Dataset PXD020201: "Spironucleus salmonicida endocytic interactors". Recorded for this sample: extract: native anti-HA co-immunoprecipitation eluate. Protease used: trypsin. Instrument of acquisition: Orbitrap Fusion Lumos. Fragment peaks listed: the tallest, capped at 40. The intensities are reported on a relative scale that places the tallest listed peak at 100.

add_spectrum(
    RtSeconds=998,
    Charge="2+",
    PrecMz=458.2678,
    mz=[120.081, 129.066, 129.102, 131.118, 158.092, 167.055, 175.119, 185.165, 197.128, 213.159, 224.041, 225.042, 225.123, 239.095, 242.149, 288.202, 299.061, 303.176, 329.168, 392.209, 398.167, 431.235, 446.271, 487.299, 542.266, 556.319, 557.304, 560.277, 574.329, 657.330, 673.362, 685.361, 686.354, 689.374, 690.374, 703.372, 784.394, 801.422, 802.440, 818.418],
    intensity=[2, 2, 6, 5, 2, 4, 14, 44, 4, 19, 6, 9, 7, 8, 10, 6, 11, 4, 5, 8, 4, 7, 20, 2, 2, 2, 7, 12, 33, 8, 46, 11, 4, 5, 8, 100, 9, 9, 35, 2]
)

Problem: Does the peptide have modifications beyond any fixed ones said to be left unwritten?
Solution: No, none.

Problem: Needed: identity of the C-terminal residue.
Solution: It is arginine (R).

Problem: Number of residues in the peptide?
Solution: 8 residues.

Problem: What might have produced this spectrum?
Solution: IVEQGTLR (0.99)

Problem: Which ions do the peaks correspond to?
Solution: 703.372 -> y6; 185.165 -> a2; 802.440 -> y7; 574.329 -> y5; 446.271 -> y4; 213.159 -> b2; 175.119 -> y1; 685.361 -> y6-H2O; 557.304 -> y5-NH3; 288.202 -> y2; 556.319 -> y5-H2O; 158.092 -> y1-NH3

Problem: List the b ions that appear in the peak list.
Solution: b2.

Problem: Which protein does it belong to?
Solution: ABC transporter family protein (SS50377_12811, V6LR69), residues 718 to 725.

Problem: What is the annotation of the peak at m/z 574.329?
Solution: m/z 574.329 is assigned as y5, that is, the last 5 residues (QGTLR), charge 1+.

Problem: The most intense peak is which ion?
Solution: The peak at m/z 703.372 comes from y6, that is, the last 6 residues (EQGTLR), charge 1+.